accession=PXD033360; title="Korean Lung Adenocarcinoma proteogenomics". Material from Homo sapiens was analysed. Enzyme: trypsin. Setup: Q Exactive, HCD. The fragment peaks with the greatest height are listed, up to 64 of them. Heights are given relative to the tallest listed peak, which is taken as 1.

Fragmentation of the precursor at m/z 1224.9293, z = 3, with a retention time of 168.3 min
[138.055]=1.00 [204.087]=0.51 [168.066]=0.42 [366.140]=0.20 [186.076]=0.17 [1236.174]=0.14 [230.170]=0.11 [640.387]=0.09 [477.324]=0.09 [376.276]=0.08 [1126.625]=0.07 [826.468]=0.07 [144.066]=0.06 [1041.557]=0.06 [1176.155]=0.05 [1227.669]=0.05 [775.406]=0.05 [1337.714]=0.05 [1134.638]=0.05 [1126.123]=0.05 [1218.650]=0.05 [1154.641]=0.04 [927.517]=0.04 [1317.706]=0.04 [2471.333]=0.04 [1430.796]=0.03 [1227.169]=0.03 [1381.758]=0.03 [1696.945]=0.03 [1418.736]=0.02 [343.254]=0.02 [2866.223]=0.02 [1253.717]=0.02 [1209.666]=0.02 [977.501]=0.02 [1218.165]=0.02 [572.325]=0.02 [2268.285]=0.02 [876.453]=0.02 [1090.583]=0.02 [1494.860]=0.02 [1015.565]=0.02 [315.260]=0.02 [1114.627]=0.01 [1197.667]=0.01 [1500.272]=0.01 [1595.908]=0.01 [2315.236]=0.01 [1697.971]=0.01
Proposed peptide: [TMT6plex]-LNDTTLQVLNTWYTK[TMT6plex] with an N-glycan of about 1404 Da, composition not settled, taking the precursor as the M+1 isotope peak
Estimated confidence: very likely
Observed mass: 3671.766 Da
Marked peaks: {"138.055": "ox HexNAc fragment", "204.087": "ox HexNAc", "168.066": "ox HexNAc-2H2O", "366.140": "ox HexHexNAc", "186.076": "ox HexNAc-H2O", "1236.174": "Y1++", "230.170": "tag ion", "640.387": "y3", "477.324": "y2", "376.276": "y1", "826.468": "y4", "144.066": "ox HexNAc fragment", "1041.557": "y6", "1337.714": "Y2++", "1134.638": "Y0++", "1154.641": "y7", "927.517": "y5", "2471.333": "Y1", "1381.758": "y9", "1696.945": "y12", "1418.736": "Y3++", "343.254": "b1", "1253.717": "y8", "572.325": "b3", "2268.285": "Y0", "1494.860": "y10", "1015.565": "b7", "315.260": "a1", "1114.627": "b8", "1595.908": "y11"}